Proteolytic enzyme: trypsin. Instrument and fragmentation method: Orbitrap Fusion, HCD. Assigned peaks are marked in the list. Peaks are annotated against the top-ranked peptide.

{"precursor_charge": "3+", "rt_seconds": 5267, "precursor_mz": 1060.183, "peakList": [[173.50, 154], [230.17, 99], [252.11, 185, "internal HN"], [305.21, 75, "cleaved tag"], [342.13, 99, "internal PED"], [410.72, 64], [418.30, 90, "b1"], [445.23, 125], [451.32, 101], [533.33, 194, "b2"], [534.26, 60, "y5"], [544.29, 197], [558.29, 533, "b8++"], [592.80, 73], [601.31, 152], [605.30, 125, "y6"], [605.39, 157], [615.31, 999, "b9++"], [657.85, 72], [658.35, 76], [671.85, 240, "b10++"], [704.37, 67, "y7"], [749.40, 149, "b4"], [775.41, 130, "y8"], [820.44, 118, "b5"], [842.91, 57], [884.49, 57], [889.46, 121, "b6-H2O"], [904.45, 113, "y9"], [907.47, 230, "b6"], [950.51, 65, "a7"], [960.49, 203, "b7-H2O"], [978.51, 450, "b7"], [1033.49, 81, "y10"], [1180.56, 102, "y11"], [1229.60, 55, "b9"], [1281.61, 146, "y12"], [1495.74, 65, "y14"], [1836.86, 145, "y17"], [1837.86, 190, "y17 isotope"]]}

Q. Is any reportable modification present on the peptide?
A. Yes. On the peptide: a TMTpro tag on the N-terminus.

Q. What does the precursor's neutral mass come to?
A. By the relation M = (m/z − 1.00728) × 3, M is 3177.527 Da.

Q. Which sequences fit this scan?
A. (tmtpro)-LDSEASAHNLPEDTLTFEEAVATNSGR - almost certain, 99%